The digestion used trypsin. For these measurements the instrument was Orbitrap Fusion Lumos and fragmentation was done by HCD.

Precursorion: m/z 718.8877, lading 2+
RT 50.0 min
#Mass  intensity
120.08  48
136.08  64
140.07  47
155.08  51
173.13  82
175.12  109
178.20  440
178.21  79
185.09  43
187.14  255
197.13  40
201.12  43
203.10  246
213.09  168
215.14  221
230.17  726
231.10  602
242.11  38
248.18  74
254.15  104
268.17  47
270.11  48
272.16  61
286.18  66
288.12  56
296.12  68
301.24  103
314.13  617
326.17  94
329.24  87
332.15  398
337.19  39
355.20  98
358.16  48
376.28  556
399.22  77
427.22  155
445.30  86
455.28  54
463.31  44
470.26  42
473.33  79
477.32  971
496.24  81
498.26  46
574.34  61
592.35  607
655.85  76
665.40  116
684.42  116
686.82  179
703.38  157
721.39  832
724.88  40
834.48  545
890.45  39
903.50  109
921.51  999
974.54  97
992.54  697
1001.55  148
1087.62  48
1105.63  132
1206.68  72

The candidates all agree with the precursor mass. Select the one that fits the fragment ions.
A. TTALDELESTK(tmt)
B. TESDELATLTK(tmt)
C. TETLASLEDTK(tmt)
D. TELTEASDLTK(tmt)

It is C, TETLASLEDTK(tmt). Matching b and y ions: 3 for A, 4 for B, 11 for C and 5 for D.

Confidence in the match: 99%
Fragment matches:
173.13 SL-CO internal
187.14 TL-CO internal
197.13 TL-H2O internal
201.12 SL internal
203.10 a2
213.09 b2-H2O
215.14 TL internal
230.17 whole tag
231.10 b2
254.15 LAS-H2O internal
268.17 TLA-H2O internal
272.16 LAS internal
286.18 TLA internal
314.13 b3-H2O
332.15 b3
358.16 LED internal
376.28 y1
427.22 b4-H2O
477.32 y2
498.26 b5-H2O
574.34 y3-H2O
592.35 y3
703.38 y4-H2O
721.39 y4
834.48 y5
903.50 y6-H2O
921.51 y6
974.54 y7-H2O
992.54 y7
1087.62 y8-H2O
1105.63 y8
1206.68 y9